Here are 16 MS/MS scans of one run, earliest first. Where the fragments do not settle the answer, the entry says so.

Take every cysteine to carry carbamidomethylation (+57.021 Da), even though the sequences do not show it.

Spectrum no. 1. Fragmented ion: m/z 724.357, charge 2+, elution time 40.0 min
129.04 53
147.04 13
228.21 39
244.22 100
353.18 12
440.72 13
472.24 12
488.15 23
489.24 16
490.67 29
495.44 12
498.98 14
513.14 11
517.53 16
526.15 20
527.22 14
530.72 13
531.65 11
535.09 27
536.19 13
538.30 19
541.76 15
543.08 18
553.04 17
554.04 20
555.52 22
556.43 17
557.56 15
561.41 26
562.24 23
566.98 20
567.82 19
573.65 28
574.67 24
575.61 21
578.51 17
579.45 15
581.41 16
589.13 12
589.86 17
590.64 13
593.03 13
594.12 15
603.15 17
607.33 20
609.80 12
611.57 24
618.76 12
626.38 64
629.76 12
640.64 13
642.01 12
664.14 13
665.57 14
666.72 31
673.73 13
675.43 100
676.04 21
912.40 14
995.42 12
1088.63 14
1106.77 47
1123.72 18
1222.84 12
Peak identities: y1-18 129.04, y1 147.04, b2 228.21, y2 244.22, p-98(2+) 675.43, b10-98 1106.77
Ranked matches:
1. KVSQESLHS(ph)QPK	0.80
2. KVS(ph)QESLHSQPK	0.10
Source protein: Eisosome protein SEG1 (SEG1, Q04279)
Observed mass: 1446.699 Da

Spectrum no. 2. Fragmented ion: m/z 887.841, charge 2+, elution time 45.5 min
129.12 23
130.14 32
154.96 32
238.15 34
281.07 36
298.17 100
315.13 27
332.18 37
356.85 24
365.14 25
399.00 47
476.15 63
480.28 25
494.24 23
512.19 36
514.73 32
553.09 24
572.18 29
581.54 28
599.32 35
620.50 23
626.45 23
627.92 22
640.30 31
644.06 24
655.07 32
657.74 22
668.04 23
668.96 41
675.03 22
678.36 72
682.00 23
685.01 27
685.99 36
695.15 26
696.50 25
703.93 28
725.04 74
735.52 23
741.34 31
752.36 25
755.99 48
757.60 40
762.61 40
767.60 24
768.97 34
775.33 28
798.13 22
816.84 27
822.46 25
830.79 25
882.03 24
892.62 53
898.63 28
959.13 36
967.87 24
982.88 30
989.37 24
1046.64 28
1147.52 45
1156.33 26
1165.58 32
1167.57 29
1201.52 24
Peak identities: y1-18 129.12, b2 298.17, y3-17 315.13, y3 332.18, b3 399.00, y5 476.15, b4-18 494.24, b4 512.19, b5 599.32, y7 678.36, y8-18 775.33, y12-98 1165.58, b11-98 1201.52
Ranked matches:
1. HCTISS(ph)DTDSDSGNAK	0.70
2. HCTISSDT(ph)DSDSGNAK	0.10
3. HCTIS(ph)SDTDSDSGNAK	0.10
Source protein: Ribosome quality control complex subunit 2 (RQC2, Q12532)
Observed mass: 1773.667 Da

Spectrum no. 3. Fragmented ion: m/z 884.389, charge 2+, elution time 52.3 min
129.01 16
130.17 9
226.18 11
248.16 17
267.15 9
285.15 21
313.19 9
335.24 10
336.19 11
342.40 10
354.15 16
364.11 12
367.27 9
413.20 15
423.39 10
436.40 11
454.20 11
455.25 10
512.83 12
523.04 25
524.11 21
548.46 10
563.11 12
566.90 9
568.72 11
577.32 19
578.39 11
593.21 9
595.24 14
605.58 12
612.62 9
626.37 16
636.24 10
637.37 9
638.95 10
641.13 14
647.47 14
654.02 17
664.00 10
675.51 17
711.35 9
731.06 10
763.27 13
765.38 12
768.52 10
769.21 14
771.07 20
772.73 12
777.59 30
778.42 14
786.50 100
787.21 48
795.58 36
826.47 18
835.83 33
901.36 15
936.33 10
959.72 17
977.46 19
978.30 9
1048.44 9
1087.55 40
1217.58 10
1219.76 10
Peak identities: a1 or y1-18 129.01, y2 248.16, b2-18 267.15, b2 285.15, y3 335.24, b3-98 354.15, y4 436.40, y5 523.04, y6 636.24, a6 763.27, y7 765.38, p-98(2+) 835.83, y9 977.46, y9 iso1 978.30, y10 1048.44
Ranked matches:
1. RKS(ph)ST(ph)APDEISTSTK	0.45
2. RKS(ph)S(ph)TAPDEISTSTK	0.40
3. RKSS(ph)T(ph)APDEISTSTK	0.10
Source protein: Polyphosphatidylinositol phosphatase INP52 (INP52, P50942)
Observed mass: 1766.763 Da

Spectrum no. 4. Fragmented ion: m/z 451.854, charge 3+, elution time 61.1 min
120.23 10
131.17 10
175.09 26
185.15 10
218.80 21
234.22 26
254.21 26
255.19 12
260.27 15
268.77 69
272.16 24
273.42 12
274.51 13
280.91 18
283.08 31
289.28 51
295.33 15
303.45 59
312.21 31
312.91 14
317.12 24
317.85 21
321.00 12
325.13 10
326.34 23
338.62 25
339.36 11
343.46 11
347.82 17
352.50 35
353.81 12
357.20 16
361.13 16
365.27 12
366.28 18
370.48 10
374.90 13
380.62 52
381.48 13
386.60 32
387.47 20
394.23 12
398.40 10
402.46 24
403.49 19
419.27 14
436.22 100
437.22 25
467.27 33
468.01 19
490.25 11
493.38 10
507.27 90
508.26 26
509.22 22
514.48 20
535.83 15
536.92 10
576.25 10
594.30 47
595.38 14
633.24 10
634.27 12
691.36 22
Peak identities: y1 175.09, y2-17 272.16, b5-98(2+) 283.08, y2 289.28, a3 312.21, b6(2+) 380.62, y3 436.22, y3 iso1 437.22, y4-17 490.25, y4 507.27, y4 iso1 508.26, y5 594.30, y5 iso1 595.38, y6 691.36
Ranked matches:
1. S(ph)ATRS(ph)PSAFNR	0.85
2. SAT(ph)RS(ph)PSAFNR	0.10
Source protein: Trehalose synthase complex regulatory subunit TSL1 (TSL1, P38427)
Observed mass: 1352.540 Da

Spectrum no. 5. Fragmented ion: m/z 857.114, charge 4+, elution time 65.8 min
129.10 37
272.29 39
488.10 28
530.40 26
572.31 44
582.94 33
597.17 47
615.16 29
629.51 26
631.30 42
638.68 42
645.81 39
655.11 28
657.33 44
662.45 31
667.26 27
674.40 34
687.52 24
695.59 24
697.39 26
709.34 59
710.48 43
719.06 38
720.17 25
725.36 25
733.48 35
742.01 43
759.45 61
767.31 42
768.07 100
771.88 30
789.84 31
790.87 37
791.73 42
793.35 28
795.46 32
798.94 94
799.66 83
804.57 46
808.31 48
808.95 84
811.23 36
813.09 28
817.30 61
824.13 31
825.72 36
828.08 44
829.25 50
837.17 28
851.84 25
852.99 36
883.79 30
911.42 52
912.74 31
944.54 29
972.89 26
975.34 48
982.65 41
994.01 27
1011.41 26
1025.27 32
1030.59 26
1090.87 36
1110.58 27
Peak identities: y2 272.29, b9(2+) 488.10, y5 572.31, y19(3+) 667.26, b20-98(3+) 687.52, y6 709.34, b14-98(2+) 733.48, y7-17 793.35, y8 911.42, b9 975.34, b20-98(2+) 1030.59, y10 1110.58
Ranked matches:
1. EDERSAGDDNLS(ph)GHSVPSS(ph)GSAQATTHQTAPR	0.15
2. EDERSAGDDNLS(ph)GHSVPSSGS(ph)AQATTHQTAPR	0.15
3. EDERSAGDDNLS(ph)GHSVPS(ph)SGSAQATTHQTAPR	0.15
4. EDERSAGDDNLS(ph)GHS(ph)VPSSGSAQATTHQTAPR	0.10
Observed mass: 3424.427 Da

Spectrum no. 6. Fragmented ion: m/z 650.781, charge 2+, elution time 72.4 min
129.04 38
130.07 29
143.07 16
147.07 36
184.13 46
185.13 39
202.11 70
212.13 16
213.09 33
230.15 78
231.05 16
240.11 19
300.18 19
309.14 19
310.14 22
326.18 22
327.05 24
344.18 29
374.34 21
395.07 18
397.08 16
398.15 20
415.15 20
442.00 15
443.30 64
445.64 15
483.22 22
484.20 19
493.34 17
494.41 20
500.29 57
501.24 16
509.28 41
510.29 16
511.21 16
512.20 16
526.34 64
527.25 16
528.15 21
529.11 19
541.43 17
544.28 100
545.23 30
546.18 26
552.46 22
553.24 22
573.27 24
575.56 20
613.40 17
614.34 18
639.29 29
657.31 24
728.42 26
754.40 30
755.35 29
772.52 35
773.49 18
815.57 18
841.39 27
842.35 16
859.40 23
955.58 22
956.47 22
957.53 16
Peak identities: y1-18 129.04, y1 147.07, a2 202.11, b2-18 212.13, b2-17 213.09, b2 230.15, b3-18 326.18, b3-17 327.05, b3 344.18, y3 374.34, y4-98 443.30, b5-18 528.15, y5-98 544.28, y5-98 iso1 545.23, y6-98 657.31, y6 755.35, y7-98 772.52, y7-98 iso1 773.49, y8-98 859.40
Ranked matches:
1. NDNSDITS(ph)NIK	0.95
Source protein: G protein-coupled receptor GPR1 (GPR1, Q12361)
Observed mass: 1299.547 Da

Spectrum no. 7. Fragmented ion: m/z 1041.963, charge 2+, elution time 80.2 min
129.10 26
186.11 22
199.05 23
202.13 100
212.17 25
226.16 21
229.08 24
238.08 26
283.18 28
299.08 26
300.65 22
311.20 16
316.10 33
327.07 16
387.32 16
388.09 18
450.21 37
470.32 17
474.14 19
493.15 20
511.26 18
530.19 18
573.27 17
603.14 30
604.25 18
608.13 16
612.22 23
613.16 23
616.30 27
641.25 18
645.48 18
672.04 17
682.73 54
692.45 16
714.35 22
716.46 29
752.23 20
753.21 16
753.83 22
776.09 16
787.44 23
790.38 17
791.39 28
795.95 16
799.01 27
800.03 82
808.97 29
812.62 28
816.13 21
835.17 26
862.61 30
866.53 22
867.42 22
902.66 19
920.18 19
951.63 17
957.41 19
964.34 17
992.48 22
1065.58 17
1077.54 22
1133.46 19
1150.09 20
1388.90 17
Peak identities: y1-18 129.10, b2 202.13, b3-17 299.08, b3 316.10, a7 641.25, y6 716.46, y7 787.44, y15-98(2+) 800.03
Ranked matches:
1. SNNAPNAS(ph)DDDDALSQLKK	0.98
Source protein: Bud site selection protein 6 (BUD6, P41697)
Observed mass: 2081.911 Da

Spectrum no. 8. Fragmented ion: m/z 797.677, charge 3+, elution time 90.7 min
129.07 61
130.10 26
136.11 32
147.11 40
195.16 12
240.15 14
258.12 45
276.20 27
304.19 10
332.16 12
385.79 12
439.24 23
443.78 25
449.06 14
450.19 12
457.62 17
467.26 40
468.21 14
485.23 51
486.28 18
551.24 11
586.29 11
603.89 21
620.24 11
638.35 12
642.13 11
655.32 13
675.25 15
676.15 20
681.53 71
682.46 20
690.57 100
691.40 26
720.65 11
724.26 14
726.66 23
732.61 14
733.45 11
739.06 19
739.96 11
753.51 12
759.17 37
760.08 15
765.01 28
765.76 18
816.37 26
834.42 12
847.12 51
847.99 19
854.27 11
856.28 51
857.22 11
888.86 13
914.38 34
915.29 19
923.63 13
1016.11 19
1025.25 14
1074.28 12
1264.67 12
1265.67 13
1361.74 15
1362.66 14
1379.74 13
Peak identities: y1-18 129.07, immonium Y 136.11, y1 147.11, y2-18 258.12, y2 276.20, y3 439.24, b8(2+) or b9-98(2+) 457.62, b5-98 485.23, b5-98 iso1 486.28, y4 586.29, y15(3+) 603.89, y10(2+) or y11-98(2+) 642.13, y5-98 655.32, b12(2+) 676.15, y12-98(2+) or y11(2+) 690.57, y5 753.51, y13-98(2+) or b7-18 759.17, p-98(3+) 765.01, b8-98 816.37, y14(2+) 856.28, b8 914.38, b8 iso1 915.29, b19-98(2+) 1074.28, y12-98 1379.74
Ranked matches:
1. KGEST(ph)PPHPPENLSSS(ph)FYEK	0.20
2. KGEST(ph)PPHPPENLS(ph)SSFYEK	0.20
3. KGEST(ph)PPHPPENLSS(ph)SFYEK	0.15
4. KGES(ph)TPPHPPENLSSS(ph)FYEK	0.15
Observed mass: 2390.009 Da

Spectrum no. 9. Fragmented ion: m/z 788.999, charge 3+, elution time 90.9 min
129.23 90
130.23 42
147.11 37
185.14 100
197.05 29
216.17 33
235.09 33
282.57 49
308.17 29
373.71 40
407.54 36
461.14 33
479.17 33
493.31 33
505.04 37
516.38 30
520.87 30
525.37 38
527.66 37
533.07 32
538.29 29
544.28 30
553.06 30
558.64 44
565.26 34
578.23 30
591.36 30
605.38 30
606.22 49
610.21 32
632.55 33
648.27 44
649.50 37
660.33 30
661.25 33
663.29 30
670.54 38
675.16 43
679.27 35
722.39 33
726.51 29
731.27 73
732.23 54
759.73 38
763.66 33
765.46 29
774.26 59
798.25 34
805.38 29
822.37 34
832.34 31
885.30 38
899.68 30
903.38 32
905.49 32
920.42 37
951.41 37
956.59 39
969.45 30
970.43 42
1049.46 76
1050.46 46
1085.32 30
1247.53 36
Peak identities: y1-18 129.23, y1 147.11, b5-98 493.31, y5-98 516.38, b9(2+) 525.37, b10-98(2+) 533.07, b5 591.36, b11(2+) 632.55, b7 805.38, y8-98 832.34, y9-98 or b8-17 903.38, b8 920.42, b9-98 951.41, b9 1049.46, b9 iso1 1050.46, y10-17 1085.32
Ranked matches:
1. SANHT(ph)LTDELTTATTNT(ph)NGDK	0.25
2. SANHT(ph)LTDELTTATT(ph)NTNGDK	0.20
3. S(ph)ANHTLTDELTTATTNT(ph)NGDK	0.15
4. S(ph)ANHTLTDELTTATT(ph)NTNGDK	0.15
Observed mass: 2363.975 Da

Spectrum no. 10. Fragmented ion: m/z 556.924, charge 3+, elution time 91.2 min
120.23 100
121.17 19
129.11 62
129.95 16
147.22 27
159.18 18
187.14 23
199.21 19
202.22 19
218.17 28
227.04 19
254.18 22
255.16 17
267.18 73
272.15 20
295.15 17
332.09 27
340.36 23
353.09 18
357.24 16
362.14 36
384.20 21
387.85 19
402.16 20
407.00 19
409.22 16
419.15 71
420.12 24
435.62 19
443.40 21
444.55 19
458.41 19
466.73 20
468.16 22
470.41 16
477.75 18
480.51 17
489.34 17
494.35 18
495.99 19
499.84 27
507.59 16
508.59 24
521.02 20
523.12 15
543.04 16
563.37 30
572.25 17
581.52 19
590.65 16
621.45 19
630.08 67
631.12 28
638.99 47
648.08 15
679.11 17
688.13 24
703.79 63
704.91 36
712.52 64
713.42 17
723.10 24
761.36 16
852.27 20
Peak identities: immonium F 120.23, y1-18 129.11, y1 147.22, y2 218.17, a2 267.18, b2 295.15, y3 332.09, y4-17 402.16, y4 or b7(2+) 419.15, y11(2+) 630.08, y12-98(2+) 638.99, y13-98(2+) or b13-98(2+) 712.52, y13(2+) 761.36
Ranked matches:
1. FFDRPSSS(ph)FVSNAK	0.35
2. FFDRPSS(ph)SFVSNAK	0.25
3. FFDRPS(ph)SSFVSNAK	0.25
Source protein: Growth regulation protein (WHI2, P12611)
Observed mass: 1667.750 Da

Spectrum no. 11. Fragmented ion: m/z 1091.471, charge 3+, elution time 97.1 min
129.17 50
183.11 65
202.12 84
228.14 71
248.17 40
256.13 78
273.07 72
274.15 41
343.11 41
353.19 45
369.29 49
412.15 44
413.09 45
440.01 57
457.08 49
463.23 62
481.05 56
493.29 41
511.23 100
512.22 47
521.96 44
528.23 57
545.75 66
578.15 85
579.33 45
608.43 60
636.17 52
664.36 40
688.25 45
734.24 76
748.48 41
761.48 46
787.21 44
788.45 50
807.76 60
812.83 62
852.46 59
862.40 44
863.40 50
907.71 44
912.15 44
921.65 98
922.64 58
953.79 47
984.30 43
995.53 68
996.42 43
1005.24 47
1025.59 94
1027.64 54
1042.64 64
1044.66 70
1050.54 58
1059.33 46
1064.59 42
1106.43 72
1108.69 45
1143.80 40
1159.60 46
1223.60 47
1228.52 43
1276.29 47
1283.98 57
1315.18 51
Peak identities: b2 202.12, y2 248.17, b3 273.07, y4 463.23, y5 578.15, b19(2+) 1025.59, y11 1223.60
Ranked matches:
1. SNADSAPLDNANYPLSDHS(ph)PSLNSM(ox)DNTTK	0.55
2. SNADSAPLDNANYPLS(ph)DHSPSLNSM(ox)DNTTK	0.10
3. SNADSAPLDNANY(ph)PLSDHSPSLNSM(ox)DNTTK	0.05
4. SNADS(ph)APLDNANYPLSDHSPSLNSM(ox)DNTTK	0.05
Observed mass: 3271.391 Da

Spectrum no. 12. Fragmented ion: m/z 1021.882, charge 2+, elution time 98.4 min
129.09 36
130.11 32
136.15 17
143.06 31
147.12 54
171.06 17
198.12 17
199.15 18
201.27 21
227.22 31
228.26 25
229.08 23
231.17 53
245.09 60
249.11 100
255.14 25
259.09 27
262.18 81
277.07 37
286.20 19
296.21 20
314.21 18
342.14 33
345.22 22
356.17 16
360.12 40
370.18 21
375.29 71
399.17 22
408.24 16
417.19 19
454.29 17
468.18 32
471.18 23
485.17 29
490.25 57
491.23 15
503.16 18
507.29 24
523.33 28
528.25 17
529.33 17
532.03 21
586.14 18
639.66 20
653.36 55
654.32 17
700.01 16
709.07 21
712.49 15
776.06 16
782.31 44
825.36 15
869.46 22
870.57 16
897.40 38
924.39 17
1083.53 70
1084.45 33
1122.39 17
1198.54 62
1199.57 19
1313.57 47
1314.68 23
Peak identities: y1-18 129.09, immonium Y 136.15, y1 147.12, a2 249.11, b2-18 259.09, y2 262.18, b2 277.07, b3-98 360.12, y3 375.29, b4-98 417.19, y4 490.25, y4 iso1 491.23, y5 653.36, y5 iso1 654.32, y6 782.31, y7 897.40, y9 1083.53, y9 iso1 1084.45, y10 1198.54, y10 iso1 1199.57, y11 1313.57, y11 iso1 1314.68
Ranked matches:
1. EFT(ph)GSQDDGEDEYDLDK	0.60
2. EFTGS(ph)QDDGEDEYDLDK	0.40
Source protein: M-phase phosphoprotein 6 homolog (MPP6, P53725)
Observed mass: 2041.749 Da

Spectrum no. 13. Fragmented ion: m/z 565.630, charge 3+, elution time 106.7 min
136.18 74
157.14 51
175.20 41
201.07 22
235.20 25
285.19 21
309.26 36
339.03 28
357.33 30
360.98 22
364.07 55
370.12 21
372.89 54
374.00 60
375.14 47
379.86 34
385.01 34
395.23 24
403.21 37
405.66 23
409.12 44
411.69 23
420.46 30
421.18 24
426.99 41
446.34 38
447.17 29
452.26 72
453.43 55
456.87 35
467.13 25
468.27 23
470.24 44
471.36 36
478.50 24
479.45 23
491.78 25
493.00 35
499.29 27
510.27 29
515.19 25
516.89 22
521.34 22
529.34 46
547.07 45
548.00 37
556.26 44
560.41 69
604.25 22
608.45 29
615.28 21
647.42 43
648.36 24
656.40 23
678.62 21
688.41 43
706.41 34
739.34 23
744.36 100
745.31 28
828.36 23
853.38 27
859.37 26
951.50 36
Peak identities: y1-18 157.14, y1 175.20, b3 357.33, y7(2+) 372.89, y4 446.34, y5 560.41, y6 647.42, y6 iso1 648.36, b6-18 706.41, y7 744.36, y7 iso1 745.31, b8 951.50
Ranked matches:
1. RLSIS(ph)SLNPSNALSR	0.65
2. RLSISS(ph)LNPSNALSR	0.30
Source protein: Serine/threonine-protein kinase ATG1 (ATG1, P53104)
Observed mass: 1693.868 Da

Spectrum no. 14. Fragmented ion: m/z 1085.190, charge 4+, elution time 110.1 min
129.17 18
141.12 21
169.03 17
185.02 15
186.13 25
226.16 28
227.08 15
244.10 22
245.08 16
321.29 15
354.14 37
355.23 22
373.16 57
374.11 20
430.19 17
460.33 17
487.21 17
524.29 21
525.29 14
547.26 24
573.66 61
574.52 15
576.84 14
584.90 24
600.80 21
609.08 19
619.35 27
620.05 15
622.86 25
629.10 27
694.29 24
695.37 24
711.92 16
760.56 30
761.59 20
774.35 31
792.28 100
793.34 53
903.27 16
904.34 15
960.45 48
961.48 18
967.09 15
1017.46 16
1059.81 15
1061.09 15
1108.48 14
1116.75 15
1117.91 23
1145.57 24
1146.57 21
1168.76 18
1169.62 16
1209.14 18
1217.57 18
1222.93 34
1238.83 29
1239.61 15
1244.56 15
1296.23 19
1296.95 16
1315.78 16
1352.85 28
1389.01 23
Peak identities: y1-18 129.17, b2-17 169.03, b2 186.13, y3 373.16, y3 iso1 374.11, b4 430.19, y4 487.21, y7 774.35, y8 903.27, y9 960.45, y9 iso1 961.48, p-98(4+) 1061.09, b22(2+) 1315.78
Ranked matches:
1. ANEDIDADMESEARDREQS(ph)EEEEDIEDFGESEANPEK	0.45
2. ANEDIDADMES(ph)EARDREQSEEEEDIEDFGESEANPEK	0.40
Source protein: ISWI one complex protein 4 (IOC4, Q04213)
Observed mass: 4336.731 Da

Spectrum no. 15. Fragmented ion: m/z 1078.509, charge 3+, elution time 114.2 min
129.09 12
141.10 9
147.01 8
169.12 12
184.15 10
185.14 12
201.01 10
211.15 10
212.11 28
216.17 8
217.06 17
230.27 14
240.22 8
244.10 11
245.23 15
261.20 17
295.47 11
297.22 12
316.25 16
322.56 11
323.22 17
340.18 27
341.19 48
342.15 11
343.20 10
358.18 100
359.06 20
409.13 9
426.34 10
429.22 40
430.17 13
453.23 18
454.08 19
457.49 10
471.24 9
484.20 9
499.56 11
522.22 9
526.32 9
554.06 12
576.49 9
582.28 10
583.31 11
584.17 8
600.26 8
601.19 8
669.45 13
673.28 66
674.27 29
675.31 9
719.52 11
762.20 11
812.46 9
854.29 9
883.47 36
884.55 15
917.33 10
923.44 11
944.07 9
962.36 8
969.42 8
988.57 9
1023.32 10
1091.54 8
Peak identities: y1-18 129.09, y1 147.01, b2-18 212.11, y2-17 244.10, y2 261.20, b3-18 or y3-18 340.18, y3-17 or b3-17 341.19, y3 or b3 358.18, y4 429.22, y4 iso1 430.17, b4-18 453.23, b4 471.24, b5-18 582.28, b5 600.26, y6 673.28, y6 iso1 674.27, y15-98(2+) 812.46, y8 883.47, y8 iso1 884.55
Ranked matches:
1. QTQLESQGSPAINSANNNSNNT(ph)PLPFAPNK	0.40
2. QTQLESQGS(ph)PAINSANNNSNNTPLPFAPNK	0.20
3. QTQLESQGSPAINSANNNS(ph)NNTPLPFAPNK	0.20
Source protein: Transcriptional activator protein DAL81 (DAL81, P21657)
Observed mass: 3232.505 Da

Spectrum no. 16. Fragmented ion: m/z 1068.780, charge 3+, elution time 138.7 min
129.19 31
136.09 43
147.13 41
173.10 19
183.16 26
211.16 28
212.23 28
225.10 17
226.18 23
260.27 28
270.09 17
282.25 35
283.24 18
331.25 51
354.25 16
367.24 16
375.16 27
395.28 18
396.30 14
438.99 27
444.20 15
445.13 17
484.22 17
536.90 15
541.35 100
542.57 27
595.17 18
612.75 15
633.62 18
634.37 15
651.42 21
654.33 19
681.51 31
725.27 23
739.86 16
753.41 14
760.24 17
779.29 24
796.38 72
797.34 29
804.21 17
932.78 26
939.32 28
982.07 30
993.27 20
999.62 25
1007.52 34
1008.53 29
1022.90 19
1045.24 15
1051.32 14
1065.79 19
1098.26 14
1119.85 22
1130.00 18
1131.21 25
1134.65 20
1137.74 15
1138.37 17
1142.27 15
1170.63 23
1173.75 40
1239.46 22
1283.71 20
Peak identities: y1-18 129.19, immonium Y 136.09, y1 147.13, b2 225.10, y2 260.27, y3 331.25, y4 444.20, y5 541.35, y6 654.33, b7 681.51, b8 796.38, b8 iso1 797.34, y9 999.62, b10 1007.52, b11 1170.63, b12 or b23-98(2+) 1283.71
Ranked matches:
1. HSTLGNADPNYLNDDDES(ph)S(ph)DDDLPLALK	0.90
Source protein: Uncharacterized membrane protein YGL140C (YGL140C, P53120)
Observed mass: 3203.318 Da

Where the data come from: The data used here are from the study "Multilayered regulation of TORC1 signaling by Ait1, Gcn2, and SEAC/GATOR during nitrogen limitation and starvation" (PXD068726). Biological source: Saccharomyces cerevisiae. The study examines how the TORC1 regulators Ait1, Gcn2 and SEAC/GATOR tune TORC1 signalling in budding yeast as cells shift from glutamine to proline medium and then to complete nitrogen starvation. Phosphoproteomics, with total protein measured from the enrichment flow-through, is compared across mutant strains and nitrogen conditions. For digestion, trypsin was used. Acquisition was done on Orbitrap Fusion Lumos. Low-resolution MS/MS; allow 0.5 m/z on fragment masses.